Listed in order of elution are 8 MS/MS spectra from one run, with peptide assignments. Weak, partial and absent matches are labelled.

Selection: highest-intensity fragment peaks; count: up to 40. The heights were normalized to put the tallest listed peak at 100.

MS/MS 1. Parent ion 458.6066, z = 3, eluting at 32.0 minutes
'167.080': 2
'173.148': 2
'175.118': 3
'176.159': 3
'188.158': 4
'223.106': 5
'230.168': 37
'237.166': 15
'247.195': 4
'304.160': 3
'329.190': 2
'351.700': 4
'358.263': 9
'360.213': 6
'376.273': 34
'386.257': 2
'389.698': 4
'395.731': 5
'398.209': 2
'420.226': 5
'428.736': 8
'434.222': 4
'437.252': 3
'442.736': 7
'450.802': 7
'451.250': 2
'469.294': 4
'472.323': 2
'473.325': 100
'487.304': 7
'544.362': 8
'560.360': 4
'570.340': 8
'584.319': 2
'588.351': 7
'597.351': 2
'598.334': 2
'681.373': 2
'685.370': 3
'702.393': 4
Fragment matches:
mz,ion
230.17,cleaved tag
237.17,y2²⁺
351.70,b4²⁺
358.26,b1
376.27,y1
442.74,b6-NH3²⁺
451.25,b6²⁺
469.29,b2-H2O
473.33,y2
487.30,b2
544.36,y3
560.36,a3
570.34,b3-H2O
588.35,b3
685.37,b4-NH3
702.39,b4
Possible sequences:
1. [TMT6plex]-KETNQAPK[TMT6plex] (prob. 0.65)
2. K[TMT6plex]ETNQAPK[TMT6plex] (prob. 0.25)
Protein's organism: Rattus norvegicus

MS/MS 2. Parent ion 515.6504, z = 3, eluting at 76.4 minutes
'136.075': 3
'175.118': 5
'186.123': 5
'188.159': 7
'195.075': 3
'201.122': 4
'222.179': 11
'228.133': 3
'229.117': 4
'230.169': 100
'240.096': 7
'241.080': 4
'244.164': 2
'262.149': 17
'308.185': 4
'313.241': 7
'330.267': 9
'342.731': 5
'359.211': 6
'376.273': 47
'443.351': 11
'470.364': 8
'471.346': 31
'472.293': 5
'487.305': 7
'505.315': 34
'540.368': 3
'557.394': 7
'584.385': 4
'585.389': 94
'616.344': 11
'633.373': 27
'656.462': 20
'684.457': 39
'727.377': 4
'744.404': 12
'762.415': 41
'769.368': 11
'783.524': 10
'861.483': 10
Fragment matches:
mz,ion
201.12,internal VE-CO
228.13,internal LN
229.12,internal VE
230.17,cleaved tag
308.19,y3-H2O²⁺
330.27,a1
342.73,b4²⁺
376.27,y1
443.35,a2
471.35,b2
487.31,y2-H2O
505.32,y2
557.39,a3
585.39,b3
616.34,y3-NH3
633.37,y3
656.46,a4
684.46,b4
744.40,y4-H2O
762.42,y4
783.52,b5
861.48,y5
Possible sequences:
1. K[TMT6plex]LNVVEQEK[TMT6plex] (prob. 0.95)
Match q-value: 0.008

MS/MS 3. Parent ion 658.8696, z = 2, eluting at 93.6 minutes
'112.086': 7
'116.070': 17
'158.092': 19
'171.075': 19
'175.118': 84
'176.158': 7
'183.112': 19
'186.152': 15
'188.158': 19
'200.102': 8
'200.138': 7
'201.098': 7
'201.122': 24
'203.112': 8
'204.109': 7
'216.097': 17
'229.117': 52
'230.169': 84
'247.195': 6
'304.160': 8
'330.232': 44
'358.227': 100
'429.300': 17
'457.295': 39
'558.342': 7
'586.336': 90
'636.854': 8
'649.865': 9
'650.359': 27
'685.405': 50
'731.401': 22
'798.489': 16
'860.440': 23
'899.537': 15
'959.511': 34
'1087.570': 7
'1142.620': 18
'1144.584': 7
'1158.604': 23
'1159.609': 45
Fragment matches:
mz,ion
112.09,imm R-NH3
158.09,y1-NH3
175.12,y1
201.12,internal VE-CO
216.10,internal TN
229.12,internal VE
230.17,cleaved tag
304.16,y2
330.23,a1
358.23,b1
429.30,a2
457.30,b2
558.34,a3
586.34,b3
649.87,precursor-H2O²⁺
650.36,precursor-NH3²⁺
685.41,b4
731.40,y6
798.49,b5
860.44,y7
899.54,b6
959.51,y8
1142.62,b8
Possible sequences:
1. [TMT6plex]-QVEVLTNQ[Deamidated]R (prob. 0.99)
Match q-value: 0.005

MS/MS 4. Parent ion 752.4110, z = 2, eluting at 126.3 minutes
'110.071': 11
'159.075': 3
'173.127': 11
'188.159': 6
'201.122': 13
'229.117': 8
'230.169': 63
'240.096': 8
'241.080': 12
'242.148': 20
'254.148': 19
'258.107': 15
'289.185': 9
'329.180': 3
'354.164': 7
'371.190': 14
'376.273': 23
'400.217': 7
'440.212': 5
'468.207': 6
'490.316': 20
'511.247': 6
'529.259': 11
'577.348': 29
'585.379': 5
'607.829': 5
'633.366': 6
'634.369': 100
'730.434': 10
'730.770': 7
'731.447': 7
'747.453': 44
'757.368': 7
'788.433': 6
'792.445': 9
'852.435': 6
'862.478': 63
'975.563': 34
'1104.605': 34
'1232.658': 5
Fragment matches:
mz,ion
159.08,b2
173.13,internal SL-CO
201.12,internal SL
229.12,internal LD
230.17,cleaved tag
240.10,internal QE-H2O
242.15,internal LQ
254.15,b3-H2O
258.11,internal QE
329.18,internal SLQ
371.19,internal LQE
376.27,y1
400.22,b4
490.32,y2
511.25,b5-H2O
529.26,b5
577.35,y3
607.83,y9-H2O²⁺
634.37,y4
747.45,y5
757.37,b7
852.44,b8-H2O
862.48,y6
975.56,y7
1104.61,y8
1232.66,y9
Possible sequences:
1. ASLQELDLGSNK[TMT6plex] (prob. 0.99)
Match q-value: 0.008
Protein's organism: Rattus norvegicus

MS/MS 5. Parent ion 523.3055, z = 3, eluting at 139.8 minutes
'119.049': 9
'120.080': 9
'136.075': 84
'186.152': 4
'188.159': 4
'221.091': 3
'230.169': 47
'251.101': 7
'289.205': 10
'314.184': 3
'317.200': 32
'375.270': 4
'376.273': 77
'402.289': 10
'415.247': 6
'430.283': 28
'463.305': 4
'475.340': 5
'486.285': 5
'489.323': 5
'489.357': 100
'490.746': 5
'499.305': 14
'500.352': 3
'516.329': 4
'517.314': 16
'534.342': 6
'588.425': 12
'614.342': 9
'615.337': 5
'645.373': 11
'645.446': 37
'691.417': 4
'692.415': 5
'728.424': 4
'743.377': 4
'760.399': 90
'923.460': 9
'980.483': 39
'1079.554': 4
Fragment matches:
mz,ion
136.08,imm Y
221.09,internal YG
230.17,cleaved tag
289.21,a1
317.20,b1
376.27,y1
402.29,a2
430.28,b2
489.32,a3
489.36,y2
499.31,b3-H2O
517.31,b3
588.43,y3
645.37,b4
645.45,y4
743.38,b5-NH3
760.40,b5
923.46,b6
980.48,b7
1079.55,b8
Possible sequences:
1. [TMT6plex]-SLSQN[Deamidated]YGVLK[TMT6plex] (prob. 0.95)
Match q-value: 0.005

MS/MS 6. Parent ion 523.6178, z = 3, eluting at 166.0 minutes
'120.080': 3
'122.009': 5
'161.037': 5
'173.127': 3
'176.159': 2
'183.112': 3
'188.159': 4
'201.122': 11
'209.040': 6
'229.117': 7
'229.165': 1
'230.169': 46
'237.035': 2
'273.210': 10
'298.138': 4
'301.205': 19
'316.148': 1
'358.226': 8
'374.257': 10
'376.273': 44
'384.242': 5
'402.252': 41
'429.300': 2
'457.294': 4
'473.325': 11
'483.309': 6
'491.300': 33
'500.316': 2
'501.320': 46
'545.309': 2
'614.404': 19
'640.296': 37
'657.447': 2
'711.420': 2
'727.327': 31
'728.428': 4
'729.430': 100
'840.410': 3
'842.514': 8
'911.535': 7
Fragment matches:
mz,ion
173.13,internal TV-CO
183.11,internal TV-H2O
201.12,internal TV
209.04,internal SC[Methylthio]-CO
229.12,internal LD
230.17,cleaved tag
237.04,internal SC[Methylthio]
273.21,a1
298.14,internal DLS-H2O
301.21,b1
316.15,internal DLS
374.26,a2
376.27,y1
384.24,b2-H2O
402.25,b2
473.33,a3
483.31,b3-H2O
491.30,y2
501.32,b3
614.40,b4
640.30,y3
711.42,b5-H2O
727.33,y4
729.43,b5
840.41,y5
842.51,b6
911.54,b7-H2O
Possible sequences:
1. [TMT6plex]-ATVLDLSC[Methylthio]N[Deamidated]K[TMT6plex] (prob. 0.99)
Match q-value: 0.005

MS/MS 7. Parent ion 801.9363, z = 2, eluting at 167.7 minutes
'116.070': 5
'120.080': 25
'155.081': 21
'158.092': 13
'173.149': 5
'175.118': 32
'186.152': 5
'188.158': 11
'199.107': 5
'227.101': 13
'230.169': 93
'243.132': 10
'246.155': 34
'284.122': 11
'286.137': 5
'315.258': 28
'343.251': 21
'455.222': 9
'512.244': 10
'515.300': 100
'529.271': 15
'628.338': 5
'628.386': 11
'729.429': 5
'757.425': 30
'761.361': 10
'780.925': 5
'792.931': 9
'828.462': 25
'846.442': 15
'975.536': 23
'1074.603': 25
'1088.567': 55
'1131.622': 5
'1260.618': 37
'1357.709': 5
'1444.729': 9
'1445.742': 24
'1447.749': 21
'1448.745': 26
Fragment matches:
mz,ion
120.08,imm F
155.08,internal GP
158.09,y1-NH3
175.12,y1
199.11,internal PE-CO
227.10,internal PE
230.17,cleaved tag
243.13,internal LQ[Deamidated]
246.16,y2
284.12,internal GPE
286.14,internal GDL
315.26,a1
343.25,b1
455.22,y4-NH3
512.24,y5-NH3
515.30,b3
529.27,y5
628.34,y6
628.39,b4
729.43,a5
757.43,b5
792.93,precursor-H2O²⁺
828.46,b6
846.44,y8
975.54,b7
1074.60,b8
1088.57,y10
1131.62,b9
1260.62,y12
1357.71,b11
Possible sequences:
1. [TMT6plex]-IGDLQ[Deamidated]AFVGPEAR (prob. 0.99)
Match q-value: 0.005
Protein's organism: Rattus norvegicus

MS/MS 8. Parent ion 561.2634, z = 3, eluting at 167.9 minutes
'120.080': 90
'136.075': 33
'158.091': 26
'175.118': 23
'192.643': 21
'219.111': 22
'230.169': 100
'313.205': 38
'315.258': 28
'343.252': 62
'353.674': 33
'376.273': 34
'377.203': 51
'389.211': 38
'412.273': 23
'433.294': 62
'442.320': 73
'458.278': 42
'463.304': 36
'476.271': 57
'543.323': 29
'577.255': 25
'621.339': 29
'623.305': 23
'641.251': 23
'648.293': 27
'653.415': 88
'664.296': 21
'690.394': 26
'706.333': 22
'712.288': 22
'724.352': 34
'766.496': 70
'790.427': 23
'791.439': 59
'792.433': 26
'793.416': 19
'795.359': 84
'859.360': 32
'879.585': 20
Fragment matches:
mz,ion
120.08,imm F
158.09,y1-NH3
175.12,y1
230.17,cleaved tag
577.26,y5-CH4SO
623.31,b3
641.25,y5
648.29,y6-CH4SO
712.29,y6
724.35,b4
795.36,y7-CH4SO
859.36,y7
Possible sequences:
1. [TMT6plex]-M[Dioxidation]VMTVFAC[Methylthio]LM[Oxidation]GR (prob. 0.50)
2. [TMT6plex]-MVM[Dioxidation]TVFAC[Methylthio]LM[Oxidation]GR (prob. 0.25)

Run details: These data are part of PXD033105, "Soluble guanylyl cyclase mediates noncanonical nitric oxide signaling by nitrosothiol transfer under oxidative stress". Organisms in this study: Mus musculus and Rattus norvegicus. Proteins were digested with trypsin. Acquired on Q Exactive HF.